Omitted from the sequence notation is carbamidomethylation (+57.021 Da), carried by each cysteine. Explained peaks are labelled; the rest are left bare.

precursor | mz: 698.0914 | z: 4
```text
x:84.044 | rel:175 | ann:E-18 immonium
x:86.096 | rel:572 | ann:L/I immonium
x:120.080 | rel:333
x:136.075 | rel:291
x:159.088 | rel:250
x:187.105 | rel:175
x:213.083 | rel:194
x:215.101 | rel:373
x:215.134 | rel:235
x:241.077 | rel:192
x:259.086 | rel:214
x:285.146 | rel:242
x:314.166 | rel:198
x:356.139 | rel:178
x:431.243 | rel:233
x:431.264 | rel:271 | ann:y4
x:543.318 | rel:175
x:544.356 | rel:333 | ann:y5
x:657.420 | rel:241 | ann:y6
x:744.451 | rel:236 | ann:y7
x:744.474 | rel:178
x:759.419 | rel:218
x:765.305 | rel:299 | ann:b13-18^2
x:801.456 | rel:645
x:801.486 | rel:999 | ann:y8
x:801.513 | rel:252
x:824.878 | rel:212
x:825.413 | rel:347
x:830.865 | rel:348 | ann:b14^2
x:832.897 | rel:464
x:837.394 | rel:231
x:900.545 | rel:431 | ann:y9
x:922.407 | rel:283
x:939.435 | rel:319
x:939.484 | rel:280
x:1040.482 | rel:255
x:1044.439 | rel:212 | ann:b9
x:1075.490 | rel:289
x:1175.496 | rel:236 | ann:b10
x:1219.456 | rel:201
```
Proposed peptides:
#1 ITNDAREDEMEENLTQVGSILGNLK (confidence 90%)
Modifications: none | Formula: C115H193N33O45S | Monoisotopic mass: 2788.3549 Da | Precursor error: -6.6 ppm | Intensity explained: 37% | Cleavages seen: 9 of 24

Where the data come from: Sample species: Homo sapiens. Protein cleavage by trypsin. MS/MS acquired on TripleTOF 5600.